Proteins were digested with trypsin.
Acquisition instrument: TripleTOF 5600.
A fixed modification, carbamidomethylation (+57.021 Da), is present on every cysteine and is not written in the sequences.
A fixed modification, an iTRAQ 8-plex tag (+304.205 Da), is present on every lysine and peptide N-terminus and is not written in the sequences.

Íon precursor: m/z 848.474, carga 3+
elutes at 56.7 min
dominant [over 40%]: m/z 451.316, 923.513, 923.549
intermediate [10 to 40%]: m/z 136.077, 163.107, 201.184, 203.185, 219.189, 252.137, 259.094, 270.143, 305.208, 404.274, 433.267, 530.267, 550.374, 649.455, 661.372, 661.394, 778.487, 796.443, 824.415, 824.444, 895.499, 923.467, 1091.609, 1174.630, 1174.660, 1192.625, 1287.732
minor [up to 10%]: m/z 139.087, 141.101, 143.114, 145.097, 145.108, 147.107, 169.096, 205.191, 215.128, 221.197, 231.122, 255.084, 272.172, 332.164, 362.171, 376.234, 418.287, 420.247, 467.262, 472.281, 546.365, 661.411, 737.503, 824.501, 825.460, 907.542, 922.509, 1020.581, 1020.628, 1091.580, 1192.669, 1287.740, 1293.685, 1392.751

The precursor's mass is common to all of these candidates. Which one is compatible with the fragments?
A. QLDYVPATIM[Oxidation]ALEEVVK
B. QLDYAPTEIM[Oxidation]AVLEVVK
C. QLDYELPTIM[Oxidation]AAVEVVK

It is A, QLDYVPATIM[Oxidation]ALEEVVK. b and y ions matched to peaks: 13 for A, 9 for B and 7 for C.

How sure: 99%
Peak identities: b5 (923.513) | y1 (451.316) | b4 (824.444) | PAT-H2O internal (252.137) | b3 (661.372) | b1 (433.267) | y3 (649.455) | b8-H2O (1174.630) | PAT internal (270.143) | Imm-Y (136.077) | b7 (1091.609) | y4 (778.487) | b9-H2O (1287.732) | PATIM[Oxidation] internal (530.267) | y5 (907.542) | b8 (1192.669) | b2 (546.365) | IM[Oxidation]A internal (332.164) | b6 (1020.581) | y6 (1020.628)